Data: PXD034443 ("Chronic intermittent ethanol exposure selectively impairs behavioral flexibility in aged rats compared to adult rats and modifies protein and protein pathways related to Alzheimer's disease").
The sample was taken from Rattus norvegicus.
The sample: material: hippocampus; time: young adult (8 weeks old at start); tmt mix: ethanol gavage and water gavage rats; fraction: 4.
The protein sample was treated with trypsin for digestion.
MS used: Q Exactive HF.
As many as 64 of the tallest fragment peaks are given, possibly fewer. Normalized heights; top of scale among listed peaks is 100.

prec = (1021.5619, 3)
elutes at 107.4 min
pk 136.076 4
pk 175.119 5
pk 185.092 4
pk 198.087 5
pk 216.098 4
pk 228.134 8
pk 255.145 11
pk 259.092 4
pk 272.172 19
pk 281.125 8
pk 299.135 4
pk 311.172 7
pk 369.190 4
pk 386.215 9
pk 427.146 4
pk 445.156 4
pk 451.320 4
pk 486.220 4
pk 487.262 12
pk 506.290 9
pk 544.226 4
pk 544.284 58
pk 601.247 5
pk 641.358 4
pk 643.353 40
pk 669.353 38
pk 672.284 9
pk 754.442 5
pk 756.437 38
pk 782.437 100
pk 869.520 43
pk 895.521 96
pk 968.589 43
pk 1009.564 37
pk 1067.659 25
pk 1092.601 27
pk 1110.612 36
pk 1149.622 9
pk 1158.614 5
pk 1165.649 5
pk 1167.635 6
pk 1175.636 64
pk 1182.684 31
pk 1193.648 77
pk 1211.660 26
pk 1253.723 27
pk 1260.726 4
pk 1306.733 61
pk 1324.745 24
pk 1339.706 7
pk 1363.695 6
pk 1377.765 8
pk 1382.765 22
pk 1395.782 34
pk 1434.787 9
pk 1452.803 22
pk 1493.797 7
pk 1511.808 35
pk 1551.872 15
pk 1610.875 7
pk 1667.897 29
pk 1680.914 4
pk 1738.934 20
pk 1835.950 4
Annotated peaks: 175.119 y1 | 272.172 y2 | 386.215 y3 | 487.262 y4 | 544.284 y5 | 643.353 y6 | 756.437 y7 | 869.520 y8 | 968.589 y9 | 1067.659 y10 | 1182.684 y11 | 1253.723 y12 | 1382.765 y13 | 1511.808 y14 | 1610.875 y15 | 1667.897 y16 | 1738.934 y17 | 506.290 b2 | 669.353 b3 | 782.437 b4 | 895.521 b5 | 1009.564 b6 | 1110.612 b7 | 1211.660 b8 | 1324.745 b9 | 1395.782 b10 | 1452.803 b11 | 1551.872 b12 | 1680.914 b13 | 255.145 y2-NH3 | 369.190 y3-NH3 | 1165.649 y11-NH3 | 1493.797 y14-H2O | 1092.601 b7-H2O | 1193.648 b8-H2O | 1306.733 b9-H2O | 1377.765 b10-H2O | 1434.787 b11-H2O | 641.358 a3 | 754.442 a4 | 198.087 internal-NT-H2O | 216.098 internal-NT | 228.134 internal-LN | 259.092 internal-EE | 445.156 internal-EEAD | 136.076 imm Y
Likeliest peptide: [+304.2071]-SNYLLNTTIAGVEEADVVLLVGTNPR (almost certain)
Modified residues: a TMTpro tag on the N-terminus | Mass error: +0.6 ppm | Intensity explained: 88% | Source protein: NADH-ubiquinone oxidoreductase 75 kDa subunit, mitochondrial (Ndufs1, Q66HF1)